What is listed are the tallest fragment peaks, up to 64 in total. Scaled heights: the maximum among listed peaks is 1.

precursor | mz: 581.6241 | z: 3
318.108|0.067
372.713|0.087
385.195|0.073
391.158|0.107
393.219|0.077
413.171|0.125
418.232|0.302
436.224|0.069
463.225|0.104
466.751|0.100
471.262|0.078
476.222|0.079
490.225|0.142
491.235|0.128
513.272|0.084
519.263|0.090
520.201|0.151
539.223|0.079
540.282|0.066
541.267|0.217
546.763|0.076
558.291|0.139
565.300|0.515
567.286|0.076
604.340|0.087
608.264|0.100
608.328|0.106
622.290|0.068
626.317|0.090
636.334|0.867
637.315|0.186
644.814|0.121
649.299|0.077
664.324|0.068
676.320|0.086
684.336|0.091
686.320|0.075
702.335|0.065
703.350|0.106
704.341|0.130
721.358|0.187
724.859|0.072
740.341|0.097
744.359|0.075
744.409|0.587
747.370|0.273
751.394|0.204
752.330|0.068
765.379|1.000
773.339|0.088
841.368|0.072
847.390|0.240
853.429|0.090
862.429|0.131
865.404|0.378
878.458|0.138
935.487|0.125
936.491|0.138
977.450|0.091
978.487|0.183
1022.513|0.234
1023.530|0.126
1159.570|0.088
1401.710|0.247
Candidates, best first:
1) DKNSIYSGLEAFGDVK | firm
PTMs: none
Calculated mass: 1741.8523 Da
Precursor error: -1.0 ppm
Matched intensity: 51%
Cleavages seen: 8 of 15
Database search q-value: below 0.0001
Protein: Hydroxymethylglutaryl-CoA synthase, cytoplasmic (HMGCS1, Q01581)
Order taken from the database: D1-I5, G13-K16
Explained peaks: y_4 at 418.232, y_5 at 565.300, y_6 at 636.334, y_7 at 765.379, y_8 at 878.458, y_9 at 935.487, y_10 at 1022.513, b_5 at 558.291, b_6 at 721.358, b_8 at 865.404, b_9 at 978.487, y_7-H2O at 747.370, y_13-H2O²⁺ at 684.336, b_5-H2O at 540.282, b_5-NH3 at 541.267, b_6-H2O at 703.350, b_8-H2O at 847.390, b_14-H2O²⁺ at 740.341, y_9 iso1 at 936.491

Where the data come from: Source organism: Homo sapiens. Experimental condition: material: cerebral cortex; clinical group: chronic traumatic encephalopathy; extract: sarkosyl-insoluble fraction. Digested with trypsin. Run on timsTOF Pro.